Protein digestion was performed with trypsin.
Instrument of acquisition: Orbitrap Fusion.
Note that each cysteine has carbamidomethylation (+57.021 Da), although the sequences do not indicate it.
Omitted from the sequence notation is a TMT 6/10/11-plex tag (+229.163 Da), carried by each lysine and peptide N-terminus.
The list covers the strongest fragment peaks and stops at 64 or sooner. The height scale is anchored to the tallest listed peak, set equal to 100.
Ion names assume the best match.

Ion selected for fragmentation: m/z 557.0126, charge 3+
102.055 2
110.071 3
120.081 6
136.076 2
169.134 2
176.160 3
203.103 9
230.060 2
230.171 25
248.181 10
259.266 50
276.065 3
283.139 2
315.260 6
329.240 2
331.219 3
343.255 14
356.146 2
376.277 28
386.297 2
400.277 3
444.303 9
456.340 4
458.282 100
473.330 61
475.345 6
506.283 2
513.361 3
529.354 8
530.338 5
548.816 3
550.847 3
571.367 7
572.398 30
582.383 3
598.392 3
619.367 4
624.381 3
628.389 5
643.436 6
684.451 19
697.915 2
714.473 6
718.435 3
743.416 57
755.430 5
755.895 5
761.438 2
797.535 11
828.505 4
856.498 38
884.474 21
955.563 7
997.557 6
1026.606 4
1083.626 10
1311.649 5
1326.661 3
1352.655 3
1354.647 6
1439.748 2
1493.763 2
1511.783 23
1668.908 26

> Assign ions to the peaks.
376.28 is y(1), 473.33 is y(2), 643.44 is y(4), 714.47 is y(5), 343.26 is b(1), 400.28 is b(2), 513.36 is b(3), 628.39 is b(4), 743.42 is b(5), 856.50 is b(6), 955.56 is b(7), 1026.61 is b(8), 1083.63 is b(9), 315.26 is a(1), 828.51 is a(6), 230.17 is intact tag

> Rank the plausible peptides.
* LGLDDIVAGLPK: firm
Probable co-eluting peptide: LWPEELVPVK (3+, m/z 556.68): 475.35 is y(2), 572.40 is y(3), 755.43 is b(4), 884.47 is b(5), 997.56 is b(6)